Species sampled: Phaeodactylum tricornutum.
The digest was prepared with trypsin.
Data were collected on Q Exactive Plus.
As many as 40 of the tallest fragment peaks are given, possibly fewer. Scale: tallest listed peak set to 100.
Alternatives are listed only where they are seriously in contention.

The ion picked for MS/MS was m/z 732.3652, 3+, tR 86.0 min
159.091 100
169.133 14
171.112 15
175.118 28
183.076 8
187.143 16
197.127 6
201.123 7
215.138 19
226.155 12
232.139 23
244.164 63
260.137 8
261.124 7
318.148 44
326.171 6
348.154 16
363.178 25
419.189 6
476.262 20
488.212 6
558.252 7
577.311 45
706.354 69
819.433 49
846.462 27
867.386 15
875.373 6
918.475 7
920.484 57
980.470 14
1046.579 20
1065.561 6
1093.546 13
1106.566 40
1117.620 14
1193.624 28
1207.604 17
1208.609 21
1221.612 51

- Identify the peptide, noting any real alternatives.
  AVM[+15.9949]ITNDNITWTIETLMGR (near certain)

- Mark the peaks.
  - 159.09: imm W
- 171.11: b2
- 175.12: y1
- 187.14: internal IT-CO
- 197.13: internal IT-H2O
- 215.14: internal IT
- 232.14: y2
- 261.12: internal M[+15.9949]I
- 318.15: b3
- 363.18: y3
- 476.26: y4
- 577.31: y5
- 706.35: y6
- 819.43: y7
- 920.48: y8
- 1106.57: y9
- 1207.60: y10
- 1208.61: y10 isotope